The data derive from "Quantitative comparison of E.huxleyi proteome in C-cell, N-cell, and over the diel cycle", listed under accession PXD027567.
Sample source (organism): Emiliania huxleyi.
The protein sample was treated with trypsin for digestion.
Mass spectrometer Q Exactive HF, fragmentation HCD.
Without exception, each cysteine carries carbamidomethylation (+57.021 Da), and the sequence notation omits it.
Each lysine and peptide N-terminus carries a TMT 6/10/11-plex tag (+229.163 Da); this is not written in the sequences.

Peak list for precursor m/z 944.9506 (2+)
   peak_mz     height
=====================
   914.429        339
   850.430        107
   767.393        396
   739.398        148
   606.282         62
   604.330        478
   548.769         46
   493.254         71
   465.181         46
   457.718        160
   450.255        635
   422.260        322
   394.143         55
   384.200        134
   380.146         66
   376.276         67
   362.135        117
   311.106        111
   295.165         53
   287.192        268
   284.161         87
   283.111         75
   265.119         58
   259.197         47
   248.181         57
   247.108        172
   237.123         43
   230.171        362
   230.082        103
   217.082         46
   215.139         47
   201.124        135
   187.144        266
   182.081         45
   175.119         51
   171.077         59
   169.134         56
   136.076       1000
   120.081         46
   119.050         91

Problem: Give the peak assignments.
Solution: 182.081 y(1) +Y; 295.165 y(2) +I; 287.192 b(1) +G; 450.255 b(2) +Y; 604.330 b(4) +PG; 767.393 b(5) +Y; 914.429 b(6) +M[+15.9949]; 850.430 b(6)-CH4SO; 259.197 a(1); 422.260 a(2); 739.398 a(5); 187.144 int(TI-CO); 201.124 int(LS); 215.139 int(TI); 217.082 int(TD); 237.123 int(YT-CO); 247.108 int(YT-H2O); 265.119 int(YT); 283.111 int(YM[+15.9949]-CO); 311.106 int(YM[+15.9949]); 362.135 int(YTD-H2O); 380.146 int(YTD); 465.181 int(PGYM[+15.9949]); 136.076 Imm-Y; 230.171 cleaved tag

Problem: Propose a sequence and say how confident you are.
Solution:
#1 GYPGYM[+15.9949]YTDLSTIY [very strong, 99%]

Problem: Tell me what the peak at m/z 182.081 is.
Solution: You are looking at y(1) at m/z 182.081, which corresponds to the last residue (Y), charge 1+.

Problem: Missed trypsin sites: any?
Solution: No missed sites.